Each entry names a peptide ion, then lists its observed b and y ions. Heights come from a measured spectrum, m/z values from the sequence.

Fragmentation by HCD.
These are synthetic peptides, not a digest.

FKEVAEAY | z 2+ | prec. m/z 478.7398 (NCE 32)
	182.08 / 100% "y1"
	253.12 / 27% "y2"
	276.17 / 9% "b2"
	352.68 / 2% "b6(2+)"
	388.20 / 1% "b7(2+)"
	405.21 / 11% "b3"
	504.28 / 6% "b4"
	575.32 / 8% "b5"
	704.36 / 10% "b6"
	775.40 / 7% "b7"
	809.40 / 1% "y7"

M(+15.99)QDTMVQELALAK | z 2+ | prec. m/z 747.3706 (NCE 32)
	147.11 / 35% "y1"
	218.15 / 65% "y2"
	276.10 / 75% "b2"
	331.23 / 42% "y3"
	391.13 / 52% "b3"
	402.27 / 63% "y4"
	492.18 / 37% "b4"
	515.36 / 36% "y5"
	644.40 / 36% "y6"
	722.28 / 8% "b6"
	772.46 / 88% "y7"
	871.52 / 100% "y8"
	979.39 / 15% "b8"
	1002.57 / 60% "y9"
	1103.61 / 73% "y10"
	1218.64 / 100% "y11"
	1346.70 / 18% "y12"

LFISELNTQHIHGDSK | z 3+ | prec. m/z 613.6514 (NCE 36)
	147.11 / 17% "y1"
	234.14 / 70% "y2"
	261.16 / 100% "b2"
	349.17 / 9% "y3"
	374.24 / 4% "b3"
	406.19 / 48% "y4"
	511.75 / 4% "y9(2+)"
	543.25 / 74% "y5"
	568.78 / 11% "y10(2+)"
	625.32 / 22% "y11(2+)"
	656.34 / 22% "y6"
	689.84 / 11% "y12(2+)"
	733.36 / 42% "y13(2+)"
	789.90 / 17% "y14(2+)"
	793.40 / 41% "y7"
	863.43 / 6% "y15(2+)"
	921.45 / 11% "y8"
	1022.50 / 25% "y9"
	1136.54 / 36% "y10"
	1249.63 / 9% "y11"
	1378.67 / 4% "y12"
	1465.70 / 11% "y13"

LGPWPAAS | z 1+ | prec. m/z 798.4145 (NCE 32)
	171.11 / 1% "b2"
	177.09 / 3% "y2"
	248.12 / 3% "y3"
	268.17 / 31% "b3"
	345.18 / 100% "y4"
	454.24 / 12% "b4"
	531.26 / 5% "y5"
	551.30 / 6% "b5"
	622.33 / 6% "b6"
	628.31 / 9% "y6"
	685.33 / 3% "y7"
	693.37 / 9% "b7"

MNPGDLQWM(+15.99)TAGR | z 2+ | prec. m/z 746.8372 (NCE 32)
	175.12 / 5% "y1"
	232.14 / 8% "y2"
	246.09 / 18% "b2"
	303.18 / 6% "y3"
	404.23 / 12% "y4"
	551.26 / 13% "y5"
	624.30 / 100% "y11(2+)"
	628.28 / 1% "b6"
	681.32 / 2% "y12(2+)"
	737.34 / 29% "y6"
	865.40 / 19% "y7"
	978.48 / 10% "y8"
	1093.51 / 6% "y9"
	1150.53 / 11% "y10"
	1247.58 / 19% "y11"

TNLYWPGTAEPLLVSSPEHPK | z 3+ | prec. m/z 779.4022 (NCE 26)
	147.11 / 2% "y1"
	216.10 / 35% "b2"
	244.17 / 11% "y2"
	329.18 / 31% "b3"
	381.22 / 2% "y3"
	391.20 / 3% "y7(2+)"
	492.25 / 11% "b4"
	602.34 / 4% "y11(2+)"
	607.32 / 6% "y5"
	678.32 / 13% "b5"
	694.35 / 5% "y6"
	752.90 / 1% "y14(2+)"
	775.38 / 1% "b6"
	781.38 / 16% "y7"
	829.94 / 100% "y16(2+)"
	880.45 / 13% "y8"
	922.98 / 43% "y17(2+)"
	933.45 / 1% "b8"
	993.54 / 6% "y9"
	1004.51 / 7% "y18(2+)"
	1061.05 / 4% "y19(2+)"
	1106.62 / 2% "y10"
	1133.53 / 2% "b10"
	1203.67 / 15% "y11"
	1332.72 / 3% "y12"
	1658.87 / 2% "y16"

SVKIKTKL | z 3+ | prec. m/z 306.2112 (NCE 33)
	132.10 / 38% "y1"
	187.11 / 17% "b2"
	260.20 / 76% "y2"
	361.24 / 76% "y3"
	365.76 / 34% "y6(2+)"
	415.30 / 3% "y7(2+)"
	428.29 / 10% "b4"
	489.34 / 100% "y4"
	602.42 / 59% "y5"
	730.52 / 14% "y6"

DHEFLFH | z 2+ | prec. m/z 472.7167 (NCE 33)
	156.08 / 100% "y1"
	253.09 / 59% "b2"
	303.15 / 27% "y2"
	382.14 / 33% "b3"
	415.20 / 9% "y6(2+)"
	416.23 / 3% "y3"
	529.20 / 24% "b4"
	563.30 / 8% "y4"
	642.29 / 15% "b5"
	692.34 / 12% "y5"
	789.36 / 3% "b6"

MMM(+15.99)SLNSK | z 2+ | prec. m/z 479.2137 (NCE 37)
	147.11 / 100% "y1"
	234.14 / 39% "y2"
	263.09 / 44% "b2"
	274.66 / 10% "y5(2+)"
	348.17 / 22% "y6(2+)"
	348.19 / 46% "y3"
	410.12 / 2% "b3"
	413.69 / 41% "y7(2+)"
	461.27 / 20% "y4"
	548.30 / 57% "y5"
	695.34 / 41% "y6"
	826.38 / 12% "y7"

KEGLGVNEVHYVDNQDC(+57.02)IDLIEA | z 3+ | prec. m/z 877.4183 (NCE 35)
	219.10 / 29% "y2"
	243.14 / 41% "b5(2+)"
	258.14 / 16% "b2"
	315.17 / 10% "b3"
	332.18 / 14% "y3"
	428.25 / 12% "b4"
	485.27 / 6% "b5"
	532.28 / 24% "b10(2+)"
	584.34 / 20% "b6"
	613.81 / 22% "b11(2+)"
	663.35 / 29% "b12(2+)"
	698.38 / 10% "b7"
	720.86 / 29% "b13(2+)"
	777.88 / 41% "b14(2+)"
	827.43 / 16% "b8"
	833.41 / 14% "y7"
	841.91 / 43% "b15(2+)"
	899.42 / 100% "b16(2+)"
	926.49 / 20% "b9"
	979.44 / 49% "b17(2+)"
	1035.98 / 10% "b18(2+)"
	1063.55 / 20% "b10"
	1093.49 / 90% "b19(2+)"
	1150.04 / 16% "b20(2+)"
	1325.68 / 12% "b12"

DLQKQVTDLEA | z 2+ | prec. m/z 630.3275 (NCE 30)
	219.10 / 23% "y2"
	229.12 / 57% "b2"
	332.18 / 7% "y3"
	356.70 / 6% "b6(2+)"
	357.18 / 19% "b3"
	407.23 / 8% "b7(2+)"
	464.74 / 30% "b8(2+)"
	485.27 / 8% "b4"
	521.28 / 7% "b9(2+)"
	548.26 / 4% "y5"
	585.80 / 2% "b10(2+)"
	613.33 / 24% "b5"
	712.40 / 34% "b6"
	813.45 / 22% "b7"
	903.48 / 8% "y8"
	928.47 / 100% "b8"
	1031.54 / 4% "y9"
	1041.56 / 27% "b9"

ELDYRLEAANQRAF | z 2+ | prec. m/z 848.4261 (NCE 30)
	460.23 / 4% "b7(2+)"
	531.27 / 2% "b9(2+)"
	635.33 / 2% "y5"
	669.85 / 100% "y11(2+)"
	677.33 / 2% "b5"
	706.36 / 2% "y6"
	727.36 / 5% "y12(2+)"
	730.37 / 7% "b12(2+)"
	765.89 / 5% "b13(2+)"
	777.40 / 7% "y7"
	783.90 / 8% "y13(2+)"
	790.41 / 2% "b6"
	906.44 / 4% "y8"
	919.45 / 5% "b7"
	1019.53 / 6% "y9"
	1061.53 / 3% "b9"

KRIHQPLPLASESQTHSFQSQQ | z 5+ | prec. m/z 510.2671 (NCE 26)
	147.08 / 74% "y1"
	275.14 / 4% "y2"
	291.85 / 3% "b7(3+)"
	324.20 / 12% "b8(3+)"
	332.21 / 9% "b5(2+)"
	362.17 / 3% "y3"
	380.73 / 10% "b6(2+)"
	385.58 / 2% "b10(3+)"
	414.59 / 2% "b11(3+)"
	437.27 / 100% "b7(2+)"
	485.80 / 29% "b8(2+)"
	486.61 / 2% "b13(3+)"
	490.23 / 2% "y4"
	535.35 / 2% "b4"
	542.34 / 83% "b9(2+)"
	577.86 / 46% "b10(2+)"
	589.27 / 4% "y10(2+)"
	621.38 / 12% "b11(2+)"
	637.68 / 6% "b17(3+)"
	663.40 / 4% "b5"
	685.90 / 6% "b12(2+)"
	686.70 / 12% "b18(3+)"
	697.30 / 2% "y12(2+)"
	729.39 / 10% "b19(3+)"
	758.40 / 5% "b20(3+)"
	873.54 / 5% "b7"